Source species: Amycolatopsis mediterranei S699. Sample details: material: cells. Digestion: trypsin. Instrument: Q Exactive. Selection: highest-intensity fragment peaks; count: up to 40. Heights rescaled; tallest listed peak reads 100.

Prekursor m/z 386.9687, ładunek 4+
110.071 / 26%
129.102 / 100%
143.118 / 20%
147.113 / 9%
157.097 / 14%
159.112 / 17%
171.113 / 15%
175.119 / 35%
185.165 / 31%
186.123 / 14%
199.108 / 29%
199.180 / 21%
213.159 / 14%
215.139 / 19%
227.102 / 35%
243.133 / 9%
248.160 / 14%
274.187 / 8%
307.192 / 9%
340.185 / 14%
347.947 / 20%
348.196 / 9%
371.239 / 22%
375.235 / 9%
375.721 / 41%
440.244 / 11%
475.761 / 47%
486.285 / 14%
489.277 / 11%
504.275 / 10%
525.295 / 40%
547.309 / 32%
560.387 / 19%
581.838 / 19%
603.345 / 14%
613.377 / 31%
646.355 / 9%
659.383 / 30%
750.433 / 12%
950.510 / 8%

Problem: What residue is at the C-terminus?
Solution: Arginine (R)

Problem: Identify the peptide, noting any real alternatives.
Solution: GVPEIVAEHGGKPVR
Match confidence: confident
Runners-up: none

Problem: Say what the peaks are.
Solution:
m/z 110.071: imm H
m/z 129.102: a2+
m/z 143.118: VA-CO internal
m/z 157.097: b2+
m/z 171.113: VA internal
m/z 175.119: y1+
m/z 185.165: IV-CO internal
m/z 186.123: y3++
m/z 199.108: PE-CO internal
m/z 213.159: IV internal
m/z 215.139: EI-CO internal
m/z 227.102: PE internal
m/z 243.133: EI internal
m/z 274.187: y2+
m/z 307.192: y6++
m/z 340.185: PEI internal
m/z 347.947: y13++++
m/z 348.196: y13++++ 13C
m/z 371.239: y3+
m/z 375.721: y7++
m/z 440.244: y8++
m/z 475.761: y9++
m/z 525.295: y10++
m/z 581.838: y11++
m/z 613.377: y6+
m/z 646.355: y12++
m/z 750.433: y7+
m/z 950.510: y9+